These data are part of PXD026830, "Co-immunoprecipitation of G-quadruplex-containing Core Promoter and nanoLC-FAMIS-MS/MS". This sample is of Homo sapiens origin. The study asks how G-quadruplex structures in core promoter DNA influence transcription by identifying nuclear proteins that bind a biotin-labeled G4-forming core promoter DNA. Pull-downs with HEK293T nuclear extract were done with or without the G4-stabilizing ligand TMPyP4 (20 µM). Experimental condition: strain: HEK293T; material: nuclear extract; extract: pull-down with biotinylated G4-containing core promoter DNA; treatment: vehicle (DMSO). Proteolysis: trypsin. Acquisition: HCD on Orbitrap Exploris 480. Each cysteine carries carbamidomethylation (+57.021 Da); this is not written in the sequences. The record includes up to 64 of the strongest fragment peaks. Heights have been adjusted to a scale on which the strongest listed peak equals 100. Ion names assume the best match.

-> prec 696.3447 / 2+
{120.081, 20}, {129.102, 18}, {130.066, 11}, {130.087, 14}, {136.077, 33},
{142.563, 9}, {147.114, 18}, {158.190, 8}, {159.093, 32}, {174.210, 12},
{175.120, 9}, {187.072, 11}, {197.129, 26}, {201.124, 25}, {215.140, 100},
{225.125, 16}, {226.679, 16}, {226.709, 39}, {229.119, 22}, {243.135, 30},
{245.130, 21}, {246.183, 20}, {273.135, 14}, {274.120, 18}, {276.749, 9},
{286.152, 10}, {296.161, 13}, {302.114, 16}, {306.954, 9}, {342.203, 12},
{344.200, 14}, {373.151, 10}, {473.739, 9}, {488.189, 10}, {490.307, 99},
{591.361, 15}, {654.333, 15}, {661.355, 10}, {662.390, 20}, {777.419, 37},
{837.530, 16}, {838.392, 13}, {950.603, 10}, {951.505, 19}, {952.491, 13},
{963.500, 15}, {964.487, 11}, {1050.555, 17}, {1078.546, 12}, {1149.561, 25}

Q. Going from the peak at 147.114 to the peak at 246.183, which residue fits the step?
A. Observed difference: 99.069. Matching residue: valine (V). Residue mass: 99.068.

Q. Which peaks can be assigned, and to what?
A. 120.081 -> imm. F, 129.102 -> y1-H2O, 130.087 -> y1-NH3, 147.114 -> y1, 159.093 -> imm. W, 187.072 -> int AD, 215.140 -> a2, 225.125 -> b2-H2O, 243.135 -> b2, 245.130 -> int PF, 246.183 -> y2, 274.120 -> int DW-CO, 296.161 -> b3-H2O, 302.114 -> int DW, 344.200 -> int PFV, 373.151 -> int ADW, 473.739 -> y8-NH3(2+), 490.307 -> y4, 662.390 -> y6, 777.419 -> y7, 963.500 -> y8, 1149.561 -> y10

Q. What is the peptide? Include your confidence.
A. ELADWDATPFVK
Match confidence: 0.99

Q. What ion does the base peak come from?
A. The signal at m/z 215.140 corresponds to a2, namely the first 2 residues (EL), charge 1+, minus CO.

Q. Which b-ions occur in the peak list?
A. b2.

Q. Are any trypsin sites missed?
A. There are none.

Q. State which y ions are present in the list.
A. y1, y2, y4, y6, y7, y8 and y10.